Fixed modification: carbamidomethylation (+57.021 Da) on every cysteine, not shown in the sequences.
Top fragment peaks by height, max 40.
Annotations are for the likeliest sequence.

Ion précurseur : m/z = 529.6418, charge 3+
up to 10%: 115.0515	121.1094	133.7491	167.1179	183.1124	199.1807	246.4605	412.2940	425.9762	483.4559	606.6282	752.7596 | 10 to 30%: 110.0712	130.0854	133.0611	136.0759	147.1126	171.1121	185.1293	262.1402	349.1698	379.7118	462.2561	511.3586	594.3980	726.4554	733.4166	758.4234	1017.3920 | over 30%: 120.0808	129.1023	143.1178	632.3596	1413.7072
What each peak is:
| m/z | ion |
|---|---|
| 129.1023 | y1-H2O |
| 130.0854 | y1-NH3 |
| 147.1126 | y1 |
| 262.1402 | y2 |
| 349.1698 | y3 |
| 412.2940 | b4 |
| 462.2561 | y4 |
| 511.3586 | b5 |
| 594.3980 | b6-H2O |
| 632.3596 | y6 |
| 726.4554 | b7 |
| 733.4166 | y7 |
Suggested sequence: KIGIVTNQTGILSDK
Estimated probability: 99%
Modified residues: none | Elemental formula: C69H123N19O23 | Calculated monoisotopic mass: 1585.9039 Da | Mass error: -0.2 ppm | Matched intensity: 38% | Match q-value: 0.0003 | Protein match: Uncharacterized conserved protein YbbC, DUF1343 family (SAMN05444388_102378, A0A1M5J472) | Location: 59-73 | Organism: Flavobacterium johnsoniae | Order taken from the database: K1-I4, T6-N7, G10-I11

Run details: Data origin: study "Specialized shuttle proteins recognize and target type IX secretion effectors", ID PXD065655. Sampled organism(s): Flavobacterium johnsoniae. Experimental condition: strain: CJ1827 (streptomycin-resistant derivative of ATCC 17061); material: cell lysate; medium: Casitone Yeast Extract (CYE); extract: anti-GFP co-immunoprecipitation after DSSO cross-linking. The protease used was trypsin. Mass spectrometer used: Q Exactive Plus. Charge deconvolution was applied to those fragments whose charge was readable.